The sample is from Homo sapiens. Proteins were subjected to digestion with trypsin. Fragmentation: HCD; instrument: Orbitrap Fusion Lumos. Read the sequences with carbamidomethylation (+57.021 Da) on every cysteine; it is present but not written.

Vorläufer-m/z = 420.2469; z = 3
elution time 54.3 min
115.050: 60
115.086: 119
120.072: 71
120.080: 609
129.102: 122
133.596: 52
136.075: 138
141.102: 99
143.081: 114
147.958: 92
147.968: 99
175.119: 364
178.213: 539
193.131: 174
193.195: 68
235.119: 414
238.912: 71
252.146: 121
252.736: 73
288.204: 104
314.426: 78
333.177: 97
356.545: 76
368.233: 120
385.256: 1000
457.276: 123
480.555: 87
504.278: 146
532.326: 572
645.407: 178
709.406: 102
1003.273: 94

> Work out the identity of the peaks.
175.119 y1; 288.204 y2; 385.256 y3; 193.131 y3^2; 532.326 y4; 645.407 y5; 143.081 b2; 115.086 a2; 457.276 K[+114.0429]TL internal; 120.080 F immonium

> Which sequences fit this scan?
1. AAQK[+114.0429]TLFPLR - very strong

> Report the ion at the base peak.
m/z 385.256 represents y3, namely the last 3 residues (PLR), charge 1+.

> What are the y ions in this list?
y1, y2, y3, y4 and y5.

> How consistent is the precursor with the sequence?
m/z calculated: 420.2471. Resulting error: -0.4 ppm.